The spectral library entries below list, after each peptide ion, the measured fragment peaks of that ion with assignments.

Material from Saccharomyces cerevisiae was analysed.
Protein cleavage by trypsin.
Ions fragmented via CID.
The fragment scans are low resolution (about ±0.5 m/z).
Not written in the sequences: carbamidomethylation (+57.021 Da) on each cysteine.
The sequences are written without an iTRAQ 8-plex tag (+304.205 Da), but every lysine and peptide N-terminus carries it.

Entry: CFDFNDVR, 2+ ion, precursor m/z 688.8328
257.18 4 y2-NH3
274.15 46 y2
418.18 3
420.12 4
451.27 8
465.09 3 b1
550.23 3
564.20 2
579.24 5
580.31 2
581.14 2
590.45 9
612.28 4 b2
622.66 3
631.44 3
632.17 8 y5-H2O
638.57 4
639.34 5
643.14 4
644.23 4
650.22 27 y5
651.66 3
656.43 4
658.58 4
665.40 4
666.54 3
667.74 4
674.44 12
677.02 3
679.74 17 p-H2O++
726.45 3
727.15 25 b3
727.82 7
729.88 3
735.90 2
811.02 4
816.59 9
859.09 3
860.15 4
864.98 6
866.17 8
867.29 4
874.35 3 b4
912.19 3
917.74 2
954.27 4
955.02 3
955.66 3
956.49 4
1102.31 4
1103.44 100 b6
1104.32 6 b6 iso1
1105.40 2
1147.58 4
1202.61 6 b7
1214.67 6
1215.55 12
1216.58 17
1217.54 5
1218.58 9
1219.56 16
1220.66 15
1221.65 17
1222.66 5
Confidence: high, 95%

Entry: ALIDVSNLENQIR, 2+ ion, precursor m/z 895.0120
375.97 17 b1
451.20 18
489.14 23 b2
530.16 31 y4
566.37 16
637.39 18
667.30 24
669.67 32
676.94 18
717.35 100 b4
718.42 40 b4 iso1
745.02 18
758.07 20
758.94 18
770.64 17
808.29 24
811.78 20
817.05 29
845.12 19
857.26 37
862.43 27
863.32 46
865.40 28
872.52 17
877.62 22
879.26 16
882.88 21
884.22 20
886.27 38
930.21 25
933.44 27
949.38 20
973.34 24 y8
997.74 23
1005.74 28
1015.24 16
1042.64 23
1059.39 24
1072.51 93 y9
1073.43 36 y9 iso1
1074.17 30
1076.76 19
1117.07 20
1118.93 17
1134.16 20
1187.80 25
1188.50 21
1259.53 18 b9
1260.90 21
1300.76 27 y11
1312.50 17
1369.36 20
1413.63 24 y12
1414.60 25 y12 iso1
1485.74 19
1627.84 35
1628.72 41
1629.83 21
1631.03 29
1631.78 30
1632.74 68
1633.73 53
1634.90 32
1716.44 18
Confidence: very high, 99%